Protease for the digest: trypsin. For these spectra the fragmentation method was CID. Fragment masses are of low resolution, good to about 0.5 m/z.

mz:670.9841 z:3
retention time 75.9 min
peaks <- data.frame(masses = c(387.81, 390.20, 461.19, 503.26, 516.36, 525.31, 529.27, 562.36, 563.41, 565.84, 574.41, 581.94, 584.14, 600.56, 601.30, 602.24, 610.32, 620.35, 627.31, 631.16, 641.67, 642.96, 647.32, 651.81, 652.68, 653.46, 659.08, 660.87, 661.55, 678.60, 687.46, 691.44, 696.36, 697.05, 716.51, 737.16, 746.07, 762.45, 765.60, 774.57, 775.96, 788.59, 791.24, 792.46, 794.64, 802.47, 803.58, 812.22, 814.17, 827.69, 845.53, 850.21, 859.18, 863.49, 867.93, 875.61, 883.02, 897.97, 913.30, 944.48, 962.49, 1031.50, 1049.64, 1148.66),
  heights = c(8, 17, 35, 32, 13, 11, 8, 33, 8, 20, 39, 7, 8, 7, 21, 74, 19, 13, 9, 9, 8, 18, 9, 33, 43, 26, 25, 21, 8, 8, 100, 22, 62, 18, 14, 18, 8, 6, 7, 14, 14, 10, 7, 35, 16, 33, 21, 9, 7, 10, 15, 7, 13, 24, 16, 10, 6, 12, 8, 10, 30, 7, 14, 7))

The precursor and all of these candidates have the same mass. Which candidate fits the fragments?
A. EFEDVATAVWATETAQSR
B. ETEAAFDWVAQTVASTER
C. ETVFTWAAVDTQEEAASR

A, which is EFEDVATAVWATETAQSR. The b and y ions that match come to 18 for A, 4 for B and 1 for C.

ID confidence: confident, 99%
Fragment matches: y3 (390.20); y4 (461.19); b4-H2O (503.26); y9-H2O 2+ (516.36); y9 2+ (525.31); y5 (562.36); y5 isotope (563.41); b10-H2O 2+ or y10-H2O 2+ (565.84); b11-H2O 2+ or y11-H2O 2+ (601.30); b11 2+ or y11 2+ (610.32); b5 (620.35); b12-H2O 2+ or y12-H2O 2+ (651.81); y12 2+ or b12 2+ (660.87); y6 (691.44); y13 2+ (696.36); b13-H2O 2+ (716.51); y14 2+ (746.07); b14 2+ (775.96); y7 (792.46); y15-H2O 2+ (794.64); b15-H2O 2+ (802.47); y8-H2O or b8-H2O (845.53); y8 or b8 (863.49); y16 2+ (867.93); b16 2+ (875.61); b9-H2O (944.48); b9 (962.49); y9-H2O (1031.50); y9 (1049.64)